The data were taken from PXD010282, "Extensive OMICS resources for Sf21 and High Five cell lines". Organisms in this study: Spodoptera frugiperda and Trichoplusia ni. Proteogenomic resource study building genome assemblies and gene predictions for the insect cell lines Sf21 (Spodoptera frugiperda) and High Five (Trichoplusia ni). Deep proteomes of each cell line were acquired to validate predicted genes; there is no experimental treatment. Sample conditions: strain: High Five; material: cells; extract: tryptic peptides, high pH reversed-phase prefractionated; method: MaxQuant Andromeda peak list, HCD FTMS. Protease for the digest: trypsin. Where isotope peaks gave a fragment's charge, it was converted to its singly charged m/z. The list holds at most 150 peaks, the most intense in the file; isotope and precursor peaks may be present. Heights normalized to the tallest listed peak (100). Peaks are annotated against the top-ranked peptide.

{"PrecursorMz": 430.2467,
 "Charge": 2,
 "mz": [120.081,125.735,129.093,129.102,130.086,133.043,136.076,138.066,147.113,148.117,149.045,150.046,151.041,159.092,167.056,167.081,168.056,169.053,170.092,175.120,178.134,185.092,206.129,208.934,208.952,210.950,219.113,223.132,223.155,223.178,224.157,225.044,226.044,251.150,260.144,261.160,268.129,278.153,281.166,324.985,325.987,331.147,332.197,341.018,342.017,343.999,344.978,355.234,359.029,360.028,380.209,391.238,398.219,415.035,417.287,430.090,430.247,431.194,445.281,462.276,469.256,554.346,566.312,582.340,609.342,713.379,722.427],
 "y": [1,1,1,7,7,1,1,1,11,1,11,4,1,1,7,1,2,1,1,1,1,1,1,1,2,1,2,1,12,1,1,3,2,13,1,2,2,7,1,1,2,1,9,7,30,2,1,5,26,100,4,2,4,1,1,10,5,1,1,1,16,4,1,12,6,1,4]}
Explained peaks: 147.113 [y(1) +K], 278.153 [y(2) +M], 391.238 [y(3) +L], 462.276 [y(4) +A], 609.342 [y(5) +F], 722.427 [y(6) +L], 251.150 [b(2) +HL], 398.219 [b(3) +F], 469.256 [b(4) +A], 582.340 [b(5) +L], 713.379 [b(6) +M], 129.102 [y(1)-H2O], 130.086 [y(1)-NH3], 260.144 [y(2)-H2O], 380.209 [b(3)-H2O], 223.155 [a(2)], 554.346 [a(5)], 430.247 [parent^2], 332.197 [internal-LFA], 445.281 [internal-LFAL], 120.081 [immonium F], 148.117 [y(1) 13C], 224.157 [a(2) 13C]
Peptide call: HLFALMK (confidence 99%)
PTMs: none
Molecular formula: C41H66N10O8S
Intensity explained: 36%
Protein match: Carnitine O-palmitoyltransferase 2, mitochondrial (LOC113497138, A0A7E5VVG3)
Protein positions: 554-560
Observed mass: 858.479 Da
Residues the ladder does not order: none